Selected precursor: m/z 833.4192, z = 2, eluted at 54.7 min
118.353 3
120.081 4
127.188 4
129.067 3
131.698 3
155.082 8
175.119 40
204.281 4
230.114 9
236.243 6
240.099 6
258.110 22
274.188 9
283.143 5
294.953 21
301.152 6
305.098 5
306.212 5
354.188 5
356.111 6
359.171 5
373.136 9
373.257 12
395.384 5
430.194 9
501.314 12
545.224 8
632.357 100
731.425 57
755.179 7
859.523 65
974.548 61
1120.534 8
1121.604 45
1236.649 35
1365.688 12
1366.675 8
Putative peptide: ATQEDFDKVMQVVR
Match confidence: 99%
Modifications: none
Chemical formula: C71H116N20O24S
Explained intensity: 78%
Backbone bonds with an ion: 11 of 13
Source protein: Engulfment and cell motility protein 3 (ELMO3, Q96BJ8)
Position in protein: 459-472
Residues whose order the peaks leave open: A1-Q3
Peak annotations:
175.119,y1
274.188,y2
373.257,y3
501.314,y4
632.357,y5
731.425,y6
859.523,y7
974.548,y8
1236.649,y10
1365.688,y11
301.152,b3
430.194,b4
545.224,b5
155.082,b2-18
283.143,b3-18
230.114,int. TQ
240.099,int. QE-18
258.110,int. QE
373.136,int. QED
120.081,F immonium

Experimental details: The sample was prepared from Homo sapiens. Protein cleavage by trypsin. The method of fragmentation was HCD.